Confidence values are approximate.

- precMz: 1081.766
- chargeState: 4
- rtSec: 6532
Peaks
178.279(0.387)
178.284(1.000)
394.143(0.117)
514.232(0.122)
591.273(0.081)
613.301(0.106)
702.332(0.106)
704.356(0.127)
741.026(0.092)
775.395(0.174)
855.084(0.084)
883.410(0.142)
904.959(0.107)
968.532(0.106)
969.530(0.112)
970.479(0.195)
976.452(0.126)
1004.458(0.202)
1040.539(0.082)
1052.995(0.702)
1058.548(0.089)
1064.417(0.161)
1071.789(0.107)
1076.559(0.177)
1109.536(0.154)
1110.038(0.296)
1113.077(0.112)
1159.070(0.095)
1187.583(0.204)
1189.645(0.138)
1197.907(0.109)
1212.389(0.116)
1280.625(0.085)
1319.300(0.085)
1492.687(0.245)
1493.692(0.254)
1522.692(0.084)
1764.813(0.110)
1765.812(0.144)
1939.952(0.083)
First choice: DMFIDIGASSREEALEWGVLPGDMIVPHFEFTVMNNEK, weak, 60%
Fragment matches: 394.143 b3; 514.232 internal PGDMI; 613.301 internal PGDMIV; 702.332 y18+++; 1004.458 b18++; 1052.995 y18++; 1109.536 y19++; 1110.038 y19++ iso1; 1159.070 b21++; 1187.583 b22++; 1280.625 y22++; 1492.687 y12; 1493.692 y12 iso1; 1522.692 b14; 1764.813 b16; 1765.812 b16 iso1

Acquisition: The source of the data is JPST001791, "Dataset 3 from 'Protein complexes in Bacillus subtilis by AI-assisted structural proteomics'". The sample comes from Bacillus subtilis subsp. subtilis str. 168. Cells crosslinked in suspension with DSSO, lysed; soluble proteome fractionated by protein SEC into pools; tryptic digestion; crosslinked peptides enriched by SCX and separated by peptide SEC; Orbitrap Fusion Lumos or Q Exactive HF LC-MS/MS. Sample details: strain: 168; material: cells, soluble proteome; treatment: in-cell crosslinking with DSSO; extract: crosslinked peptides enriched by cation exchange and size exclusion chromatography. The digest was prepared with trypsin. Instrument of acquisition: Orbitrap Fusion Lumos.